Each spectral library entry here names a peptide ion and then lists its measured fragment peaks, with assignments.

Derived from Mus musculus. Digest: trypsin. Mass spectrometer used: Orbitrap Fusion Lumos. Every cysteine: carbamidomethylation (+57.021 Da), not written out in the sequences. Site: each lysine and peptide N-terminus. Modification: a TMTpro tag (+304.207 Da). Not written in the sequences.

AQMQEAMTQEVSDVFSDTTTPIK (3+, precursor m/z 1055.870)
110.071, 7
120.080, 12 (immonium F)
136.075, 35
175.118, 7
215.102, 7 (DV internal)
230.113, 13 (TQ internal)
230.170, 33
258.108, 15 (QE internal)
305.214, 45 (cleaved tag)
323.224, 7
326.691, 6
359.155, 11 (TQE internal)
376.251, 20 (b_1)
378.165, 15
388.287, 28
451.319, 100 (y_1)
504.309, 33 (b_2)
519.309, 6
548.336, 6
564.403, 7 (y_2)
565.362, 58
635.349, 26 (b_3)
661.455, 69 (y_3)
678.445, 15
723.376, 9
762.502, 14 (y_4)
763.407, 38 (b_4)
826.440, 8
841.508, 32
892.450, 79 (b_5)
956.535, 6
963.486, 83 (b_6)
966.460, 7
1038.576, 9
1065.530, 8
1094.526, 38 (b_7)
1166.577, 7
1195.574, 24 (b_8)
1305.624, 7 (b_9-18)
1452.673, 20 (b_10)
Estimated confidence: 0.99

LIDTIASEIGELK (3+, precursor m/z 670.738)
120.080, 11
136.075, 3
187.071, 2 (GE internal)
197.128, 3 (TI-18 internal)
199.071, 5 (DT-18 internal)
215.138, 3 (TI internal)
217.081, 5 (DT internal)
230.170, 7
254.149, 4
270.108, 4
300.155, 3 (EIG internal)
305.214, 7 (cleaved tag)
388.287, 3
390.303, 3 (a_1)
418.298, 16 (b_1)
451.319, 56 (y_1)
479.278, 5
531.382, 15 (b_2)
564.403, 25 (y_2)
646.408, 28 (b_3)
661.420, 3
693.445, 11 (y_3)
703.429, 3
719.460, 4 (a_4)
729.445, 37 (b_4-18)
732.457, 3 (y_4-18)
747.456, 100 (b_4)
750.467, 44 (y_4)
814.534, 6
832.544, 5 (a_5)
842.529, 21 (b_5-18)
860.540, 36 (b_5)
863.550, 8 (y_5)
893.487, 4
931.577, 24 (b_6)
1000.598, 17 (b_7-18)
1017.604, 3
1018.607, 6 (b_7)
1129.641, 9 (b_8-18)
1147.651, 11 (b_8)
Estimated confidence: 0.99

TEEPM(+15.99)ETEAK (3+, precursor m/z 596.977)
110.071, 6
153.102, 5
175.118, 5
181.097, 9
185.164, 8
213.086, 5
213.159, 9
230.170, 28
232.176, 5
245.095, 13 (PM(+15.99) internal)
305.214, 26 (cleaved tag)
321.209, 36
323.224, 7
374.137, 9 (EPM(+15.99) internal)
388.287, 9
406.261, 13 (b_1)
440.282, 7
451.319, 57 (y_1)
468.277, 11
505.322, 5
522.356, 43 (y_2)
535.303, 30 (b_2)
538.351, 5
562.351, 7
569.324, 5
580.380, 5
625.383, 5
633.388, 5 (y_3-18)
636.351, 20 (a_3)
646.335, 8 (b_3-18)
651.398, 12 (y_3)
663.343, 4
664.345, 100 (b_3)
726.429, 6
752.445, 7 (y_4)
761.398, 6 (b_4)
881.487, 7 (y_5)
1033.567, 7
1037.579, 65
1192.694, 31
Estimated confidence: 0.99

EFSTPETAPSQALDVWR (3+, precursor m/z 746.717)
110.071, 7
120.080, 11 (immonium F)
136.075, 7
159.091, 5 (immonium W)
175.119, 16 (y_1)
185.092, 5 (PS internal)
199.107, 11 (TP internal)
227.102, 16 (PE internal)
230.170, 10
295.140, 5 (PSQ-18 internal)
305.214, 12 (cleaved tag)
310.139, 37 (TPE-18 internal)
313.150, 6 (PSQ internal)
323.224, 6
328.150, 10 (TPE internal)
361.198, 6 (y_2)
384.187, 6 (APSQ internal)
418.298, 7
434.257, 27 (b_1)
451.319, 17
460.266, 28 (y_3)
575.293, 11 (y_4)
581.325, 20 (b_2)
612.298, 9 (PSQALD internal)
650.346, 17 (b_3-18)
668.357, 29 (b_3)
688.376, 14 (y_5)
725.377, 10
741.410, 14 (y_6-18)
751.393, 28 (b_4-18)
759.413, 18 (y_6)
769.404, 51 (b_4)
870.447, 6 (y_7-17)
887.472, 9 (y_7)
974.503, 28 (y_8)
995.499, 8 (b_6)
1053.543, 6 (y_9-18)
1071.556, 100 (y_9)
1142.593, 8 (y_10)
1243.640, 10 (y_11)
Estimated confidence: 0.99

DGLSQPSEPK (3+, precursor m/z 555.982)
110.071, 6
120.081, 4
157.097, 7 (PS-28 internal)
167.081, 15 (PS-18 internal)
175.119, 6
181.097, 4
185.092, 7 (PS internal)
209.092, 5
216.098, 4 (SQ internal)
230.170, 15
232.177, 4
296.124, 12 (PSE-18 internal)
305.214, 18 (cleaved tag)
314.134, 4 (PSE internal)
323.225, 5
388.287, 9
390.303, 4
392.247, 4 (a_1)
418.298, 7
420.241, 18 (b_1)
451.319, 40 (y_1)
477.262, 52 (b_2)
543.337, 5
548.372, 100 (y_2)
562.352, 23 (a_3)
574.351, 3
590.347, 46 (b_3)
649.384, 7 (a_4)
659.367, 24 (b_4-18)
659.404, 6 (y_3-18)
675.396, 8
677.378, 23 (b_4)
694.404, 9
764.446, 7 (y_4)
777.441, 8 (a_5)
787.425, 9 (b_5-18)
805.435, 22 (b_5)
861.498, 8 (y_5)
952.498, 5
955.508, 5
Estimated confidence: 0.99